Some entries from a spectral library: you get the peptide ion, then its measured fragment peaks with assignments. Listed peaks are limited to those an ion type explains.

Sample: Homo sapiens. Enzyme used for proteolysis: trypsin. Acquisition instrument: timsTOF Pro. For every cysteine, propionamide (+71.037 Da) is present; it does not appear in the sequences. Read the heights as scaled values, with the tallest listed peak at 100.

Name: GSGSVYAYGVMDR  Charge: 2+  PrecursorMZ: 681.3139
271.107 5 [b4-H2O]; 370.171 10 [b5-H2O]; 404.160 5 [y3-NH3]; 421.188 11 [y3]; 533.240 6 [b6-H2O]
577.276 39 [y5]; 604.272 7 [b7-H2O]; 740.344 54 [y6]; 811.377 78 [y7]; 974.440 100 [y8]
1073.508 15 [y9]
Confidence in the match: 99%

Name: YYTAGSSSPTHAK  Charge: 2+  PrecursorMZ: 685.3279
299.140 58 [a2]; 327.134 22 [b2]; 355.210 7 [y3]; 410.171 25 [b3-H2O]; 428.184 18 [b3]
499.217 9 [b4]; 522.267 15 [y11++]; 553.311 50 [y5]; 640.344 33 [y6]; 727.371 19 [y7]
730.299 7 [b7]; 814.406 23 [y8]; 853.421 9 [y9-H2O]; 871.427 100 [y9]; 942.467 90 [y10]
1043.513 90 [y11]
Confidence in the match: 99%

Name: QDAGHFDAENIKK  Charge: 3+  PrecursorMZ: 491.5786
275.209 17 [y2]; 354.141 20 [b4-H2O]; 388.295 14 [y3]; 430.156 23 [DAEN internal]; 482.756 14 [y8++]
485.309 15 [y4-NH3]; 485.572 25 [precursor-H2O+++]; 502.338 76 [y4]; 534.213 24 [b10-H2O++]; 551.293 13 [y9++]
551.791 17 [y9++ isotope]; 579.794 27 [y10++]; 613.370 17 [y5-H2O]; 631.373 40 [y5]; 639.261 16 [b6-NH3]
664.309 34 [y12-NH3++]; 672.834 21 [y12++]; 702.412 13 [y6]; 754.279 100 [b7-NH3]; 817.438 68 [y7]
825.318 75 [b8-NH3]; 954.360 22 [b9-NH3]; 1068.399 16 [b10-NH3]
Confidence in the match: 99%

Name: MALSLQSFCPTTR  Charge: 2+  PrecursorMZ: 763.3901
316.172 18 [b3]; 385.190 18 [b4-H2O]; 474.268 77 [y4]; 648.310 44 [y5]; 795.383 33 [y6]
882.419 88 [y7]; 1010.477 100 [y8]; 1123.564 34 [y9]
Confidence in the match: 99%